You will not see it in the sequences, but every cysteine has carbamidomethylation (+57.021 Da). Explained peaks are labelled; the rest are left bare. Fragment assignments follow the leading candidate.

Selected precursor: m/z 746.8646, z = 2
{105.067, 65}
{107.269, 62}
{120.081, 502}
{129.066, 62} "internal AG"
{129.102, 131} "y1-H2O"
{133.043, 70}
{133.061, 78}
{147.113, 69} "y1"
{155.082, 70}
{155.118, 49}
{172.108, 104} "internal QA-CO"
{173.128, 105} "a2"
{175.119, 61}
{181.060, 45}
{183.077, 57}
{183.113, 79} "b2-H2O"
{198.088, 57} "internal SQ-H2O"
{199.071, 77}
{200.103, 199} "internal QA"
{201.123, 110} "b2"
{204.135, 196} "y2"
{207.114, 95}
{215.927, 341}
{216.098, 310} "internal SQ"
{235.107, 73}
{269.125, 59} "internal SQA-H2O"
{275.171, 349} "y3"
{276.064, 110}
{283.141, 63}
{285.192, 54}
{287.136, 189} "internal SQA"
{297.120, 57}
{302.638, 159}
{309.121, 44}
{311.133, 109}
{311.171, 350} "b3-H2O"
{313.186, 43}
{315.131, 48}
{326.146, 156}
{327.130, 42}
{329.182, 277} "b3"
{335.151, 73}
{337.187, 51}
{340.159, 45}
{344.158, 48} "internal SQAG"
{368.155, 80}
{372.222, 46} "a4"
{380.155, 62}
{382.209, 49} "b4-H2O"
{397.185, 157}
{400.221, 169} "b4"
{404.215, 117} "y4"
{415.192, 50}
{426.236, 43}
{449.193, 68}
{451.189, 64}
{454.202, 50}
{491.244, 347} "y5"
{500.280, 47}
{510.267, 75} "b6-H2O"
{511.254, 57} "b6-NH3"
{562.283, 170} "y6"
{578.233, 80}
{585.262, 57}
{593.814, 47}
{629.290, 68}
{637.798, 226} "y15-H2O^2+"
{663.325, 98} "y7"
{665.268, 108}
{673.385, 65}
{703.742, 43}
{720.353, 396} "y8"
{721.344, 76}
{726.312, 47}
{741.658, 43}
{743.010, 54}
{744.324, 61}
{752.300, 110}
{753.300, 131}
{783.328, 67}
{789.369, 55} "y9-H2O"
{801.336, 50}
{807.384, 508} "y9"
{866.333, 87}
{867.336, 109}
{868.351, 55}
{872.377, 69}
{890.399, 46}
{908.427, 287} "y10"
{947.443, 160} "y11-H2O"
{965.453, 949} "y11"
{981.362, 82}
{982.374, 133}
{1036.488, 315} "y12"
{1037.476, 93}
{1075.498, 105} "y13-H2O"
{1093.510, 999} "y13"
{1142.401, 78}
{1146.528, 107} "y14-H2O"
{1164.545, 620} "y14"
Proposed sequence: LSQAGAGTSGTASEAGK
Confidence: 99%
Formula: C59H101N19O26; Calculated monoisotopic mass: 1491.7165 Da; Precursor error: -1.3 ppm; Cleavages seen: 15 of 16; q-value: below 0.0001; Source protein: Sec1 family domain containing protein 1 (EmuJ_000767000, A0A068Y5N2); Position in protein: 540-556; Organism: Echinococcus multilocularis; Neutral mass: 1491.715 Da

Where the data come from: The sample analysed here came from Echinococcus multilocularis. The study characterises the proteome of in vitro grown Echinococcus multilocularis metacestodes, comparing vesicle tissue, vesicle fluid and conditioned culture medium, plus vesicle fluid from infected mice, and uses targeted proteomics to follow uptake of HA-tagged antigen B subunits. Sample conditions: material: metacestode vesicle tissue; method: nanoLC C18, Q Exactive, data-dependent label-free. Digestion enzyme: trypsin. The spectra were recorded with HCD fragmentation.